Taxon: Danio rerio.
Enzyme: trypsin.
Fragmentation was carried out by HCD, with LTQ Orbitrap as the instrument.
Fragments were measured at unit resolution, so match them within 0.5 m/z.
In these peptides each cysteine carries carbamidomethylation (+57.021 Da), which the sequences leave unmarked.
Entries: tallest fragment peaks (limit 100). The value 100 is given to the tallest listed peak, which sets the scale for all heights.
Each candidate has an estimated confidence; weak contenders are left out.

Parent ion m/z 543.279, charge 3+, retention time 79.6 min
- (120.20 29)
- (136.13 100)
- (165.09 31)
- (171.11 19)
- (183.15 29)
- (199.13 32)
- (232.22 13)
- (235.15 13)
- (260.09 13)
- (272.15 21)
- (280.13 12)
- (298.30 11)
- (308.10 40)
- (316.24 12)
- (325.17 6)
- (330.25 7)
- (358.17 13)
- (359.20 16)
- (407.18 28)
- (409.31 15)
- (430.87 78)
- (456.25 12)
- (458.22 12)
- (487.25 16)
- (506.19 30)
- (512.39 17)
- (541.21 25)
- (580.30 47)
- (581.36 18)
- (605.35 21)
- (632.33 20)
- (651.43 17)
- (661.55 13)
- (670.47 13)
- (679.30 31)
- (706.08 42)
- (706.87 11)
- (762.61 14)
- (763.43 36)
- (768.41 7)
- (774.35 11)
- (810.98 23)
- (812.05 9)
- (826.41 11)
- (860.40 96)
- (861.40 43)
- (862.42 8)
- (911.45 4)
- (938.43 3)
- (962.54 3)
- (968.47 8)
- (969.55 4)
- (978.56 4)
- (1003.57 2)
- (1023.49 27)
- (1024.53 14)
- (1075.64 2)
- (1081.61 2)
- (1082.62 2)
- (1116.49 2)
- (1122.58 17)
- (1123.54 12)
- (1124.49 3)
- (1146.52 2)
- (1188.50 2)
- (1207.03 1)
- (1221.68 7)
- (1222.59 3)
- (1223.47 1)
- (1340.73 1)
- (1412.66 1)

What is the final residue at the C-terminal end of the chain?
Lysine, symbol K.

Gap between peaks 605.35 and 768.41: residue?
Subtraction gives 163.06, which matches the residue mass of tyrosine (Y) (163.06).

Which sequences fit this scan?
FCVVVYPMEEVKK, 0.99

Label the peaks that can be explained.
ion	m/z
imm Y	136.13
a2	280.13
b2	308.10
b3	407.18
y7^2+	430.87
b4	506.19
y8^2+	512.39
b5	605.35
y5	632.33
y6	763.43
b6	768.41
y7	860.40
y7 iso1	861.40
a8	968.47
b8-H2O	978.56
y8	1023.49
y8 iso1	1024.53
y9	1122.58
y9 iso1	1123.54
y10	1221.68
y10 iso1	1222.59

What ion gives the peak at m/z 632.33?
It is y5 at m/z 632.33: the last 5 residues (EEVKK), charge 1+.